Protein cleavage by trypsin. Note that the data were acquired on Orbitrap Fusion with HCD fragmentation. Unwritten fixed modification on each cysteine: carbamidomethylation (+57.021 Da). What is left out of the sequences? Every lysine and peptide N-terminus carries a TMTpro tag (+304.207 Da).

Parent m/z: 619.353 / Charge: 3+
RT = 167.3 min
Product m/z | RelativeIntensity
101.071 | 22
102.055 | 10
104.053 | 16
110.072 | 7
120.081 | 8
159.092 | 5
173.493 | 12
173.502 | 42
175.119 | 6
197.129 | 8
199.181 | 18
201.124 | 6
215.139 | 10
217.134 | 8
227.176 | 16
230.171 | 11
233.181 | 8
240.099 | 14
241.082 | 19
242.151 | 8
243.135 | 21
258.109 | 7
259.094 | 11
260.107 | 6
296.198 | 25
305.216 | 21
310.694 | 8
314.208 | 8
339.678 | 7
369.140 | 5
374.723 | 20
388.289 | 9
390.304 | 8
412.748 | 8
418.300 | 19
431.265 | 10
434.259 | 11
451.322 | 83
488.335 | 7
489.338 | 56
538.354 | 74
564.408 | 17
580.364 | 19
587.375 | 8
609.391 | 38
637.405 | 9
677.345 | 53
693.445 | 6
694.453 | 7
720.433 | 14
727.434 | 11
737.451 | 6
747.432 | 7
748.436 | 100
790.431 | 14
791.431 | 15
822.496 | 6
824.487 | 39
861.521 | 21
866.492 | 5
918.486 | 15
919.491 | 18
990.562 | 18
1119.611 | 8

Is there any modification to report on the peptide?
None to report.

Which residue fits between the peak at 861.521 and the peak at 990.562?
Gap 129.041: glutamate (E), residue mass 129.043.

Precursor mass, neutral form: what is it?
In daltons, 1855.037, from (m/z − 1.00728) × 3.

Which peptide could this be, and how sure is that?
LAMQLEEQASK (0.99)

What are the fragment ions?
{"748.436": "b4", "451.322": "y1", "538.354": "y2", "489.338": "b2", "609.391": "y3", "296.198": "y3-H2O++", "101.071": "imm Q", "305.216": "cleaved tag", "861.521": "b5", "243.135": "int LE", "418.300": "b1", "241.082": "int EE-H2O", "990.562": "b6", "104.053": "imm M", "240.099": "int EQ-H2O", "259.094": "int EE", "102.055": "imm E", "215.139": "int LE-CO", "1119.611": "b7", "242.151": "int QL", "390.304": "a1", "258.109": "int EQ", "737.451": "y4", "260.107": "int MQ", "866.492": "y5"}

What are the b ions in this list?
b1, b2, b4, b5, b6 and b7.

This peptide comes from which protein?
Kinesin-like protein KIF2C (Kif2c, Q922S8), residues 702 to 712.

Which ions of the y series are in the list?
y1, y2, y3, y4 and y5.